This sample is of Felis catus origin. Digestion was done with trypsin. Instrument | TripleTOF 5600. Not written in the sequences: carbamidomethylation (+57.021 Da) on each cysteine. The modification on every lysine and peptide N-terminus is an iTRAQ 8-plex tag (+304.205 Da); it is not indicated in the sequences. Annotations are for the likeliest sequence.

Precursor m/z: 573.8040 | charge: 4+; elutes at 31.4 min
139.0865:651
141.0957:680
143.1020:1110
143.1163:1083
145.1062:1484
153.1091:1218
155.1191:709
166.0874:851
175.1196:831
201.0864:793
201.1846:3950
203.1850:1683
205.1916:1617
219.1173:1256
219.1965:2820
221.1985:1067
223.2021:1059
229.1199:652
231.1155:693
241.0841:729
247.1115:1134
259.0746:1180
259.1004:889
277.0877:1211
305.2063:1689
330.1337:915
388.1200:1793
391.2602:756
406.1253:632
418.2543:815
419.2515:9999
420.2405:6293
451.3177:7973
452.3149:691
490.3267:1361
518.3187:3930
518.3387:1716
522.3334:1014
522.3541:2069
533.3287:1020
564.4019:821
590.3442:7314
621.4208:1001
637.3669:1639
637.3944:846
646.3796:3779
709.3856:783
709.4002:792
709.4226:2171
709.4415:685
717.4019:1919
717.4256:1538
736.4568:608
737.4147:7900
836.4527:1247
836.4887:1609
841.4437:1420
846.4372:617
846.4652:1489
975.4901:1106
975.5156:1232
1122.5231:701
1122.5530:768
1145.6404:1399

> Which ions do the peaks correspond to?
451.3177 = y1 +K, 564.4019 = y2 +L, 621.4208 = y3 +G, 419.2515 = b1 +N, 518.3187 = b2 +V, 646.3796 = b3 +Q, 717.4256 = b4 +A, 846.4652 = b5 +E, 975.5156 = b6 +E, 1122.5530 = b7 +M(ox), 391.2602 = a1, 490.3267 = a2, 388.1200 = int(EEM(ox)-H2O), 406.1253 = int(EEM(ox))

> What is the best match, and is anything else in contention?
NVQAEEM(ox)VEFSSGLK 99%

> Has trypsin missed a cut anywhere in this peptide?
No missed cleavages.

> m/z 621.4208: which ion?
m/z 621.4208 corresponds to y3, i.e. the last 3 residues (GLK), charge 1+.

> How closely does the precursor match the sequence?
By calculation the m/z is 573.8055, which means an error of -2.6 ppm.

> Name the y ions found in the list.
y1, y2 and y3.